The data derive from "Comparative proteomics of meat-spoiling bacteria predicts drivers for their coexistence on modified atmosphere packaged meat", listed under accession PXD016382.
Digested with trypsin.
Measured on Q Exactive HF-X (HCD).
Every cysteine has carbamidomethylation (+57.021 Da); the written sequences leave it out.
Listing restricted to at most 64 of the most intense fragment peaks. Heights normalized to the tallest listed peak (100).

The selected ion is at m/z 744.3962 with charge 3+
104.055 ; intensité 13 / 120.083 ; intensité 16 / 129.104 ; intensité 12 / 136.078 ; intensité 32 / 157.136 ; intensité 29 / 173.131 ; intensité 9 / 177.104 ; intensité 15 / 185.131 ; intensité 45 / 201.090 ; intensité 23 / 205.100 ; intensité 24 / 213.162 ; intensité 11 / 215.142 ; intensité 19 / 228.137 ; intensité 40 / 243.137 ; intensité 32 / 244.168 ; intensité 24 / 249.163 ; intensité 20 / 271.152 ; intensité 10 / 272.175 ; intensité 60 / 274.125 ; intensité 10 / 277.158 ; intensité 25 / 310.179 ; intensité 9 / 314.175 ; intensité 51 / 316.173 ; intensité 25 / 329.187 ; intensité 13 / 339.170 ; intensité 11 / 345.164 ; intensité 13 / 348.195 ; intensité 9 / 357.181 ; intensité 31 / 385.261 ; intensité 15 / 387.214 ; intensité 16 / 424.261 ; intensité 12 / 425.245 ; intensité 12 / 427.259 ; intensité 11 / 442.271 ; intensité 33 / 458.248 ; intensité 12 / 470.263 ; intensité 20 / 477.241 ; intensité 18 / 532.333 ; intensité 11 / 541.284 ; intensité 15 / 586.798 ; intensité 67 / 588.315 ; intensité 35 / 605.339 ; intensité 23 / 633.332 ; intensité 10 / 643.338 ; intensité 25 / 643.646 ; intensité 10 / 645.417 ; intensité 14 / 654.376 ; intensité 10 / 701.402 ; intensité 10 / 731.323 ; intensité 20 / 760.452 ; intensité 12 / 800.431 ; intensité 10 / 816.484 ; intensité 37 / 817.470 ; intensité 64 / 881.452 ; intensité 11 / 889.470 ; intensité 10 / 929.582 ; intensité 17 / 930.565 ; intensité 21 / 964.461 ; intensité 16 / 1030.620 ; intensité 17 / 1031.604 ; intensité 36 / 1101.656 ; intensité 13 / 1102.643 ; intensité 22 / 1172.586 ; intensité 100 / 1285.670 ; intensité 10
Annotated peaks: 120.08 immonium F, 129.10 y1-H2O, 136.08 immonium Y, 228.14 b3, 244.17 y2, 314.18 internal LAE, 329.19 a4, 339.17 b4-H2O, 348.20 internal YLA, 357.18 b4, 424.26 y4-H2O, 425.25 y4-NH3, 427.26 internal LAEL, 442.27 y4, 470.26 b5, 477.24 internal YLAE, 586.80 y10 2+, 588.32 y5-NH3, 605.34 y5, 633.33 b6, 643.34 y11 2+, 731.32 internal PADFHY, 881.45 y15 2+, 889.47 y7, 1172.59 y10, 1285.67 y11
Sequence: GGLELYLAELPADFHYPTPK (very high)
PTMs: none
Formula: C106H155N23O30
Calculated mass: 2230.1310 Da
Error: +16.0 ppm
Matched intensity: 46%
Bonds covered: 10 of 19
Protein match: 8-oxo-dGTP diphosphatase (RAK27_05545, A0AAW9JRH2)
Order not fixed by the main ion series: G1-L3, L7-E9, P11-D13, F14-H15, P17-T18, P19-K20